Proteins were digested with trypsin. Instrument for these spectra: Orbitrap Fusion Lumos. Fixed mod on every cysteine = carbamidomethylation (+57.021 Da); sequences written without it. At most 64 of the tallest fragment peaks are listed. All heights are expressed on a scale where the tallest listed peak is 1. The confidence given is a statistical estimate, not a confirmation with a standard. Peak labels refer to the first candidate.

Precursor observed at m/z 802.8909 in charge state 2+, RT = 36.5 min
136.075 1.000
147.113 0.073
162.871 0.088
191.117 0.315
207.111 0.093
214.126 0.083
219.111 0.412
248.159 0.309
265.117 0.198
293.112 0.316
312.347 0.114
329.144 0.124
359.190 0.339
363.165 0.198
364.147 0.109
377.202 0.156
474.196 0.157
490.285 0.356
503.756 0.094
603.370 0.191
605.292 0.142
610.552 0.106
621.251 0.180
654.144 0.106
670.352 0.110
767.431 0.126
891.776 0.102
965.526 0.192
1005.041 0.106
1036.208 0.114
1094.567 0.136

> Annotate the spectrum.
147.113	y1 +K
248.159	y2 +T
377.202	y3 +E
490.285	y4 +I
603.370	y5 +I
965.526	y8 +AQY
1094.567	y9 +E
219.111	b2 +FA
359.190	y3-H2O
191.117	a2
265.117	internal YE-CO
293.112	internal YE
329.144	internal EAQ
363.165	internal AQY
364.147	internal AYE
136.075	immonium Y

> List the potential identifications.
FAYEEAQYIIETK
Match probability: 0.99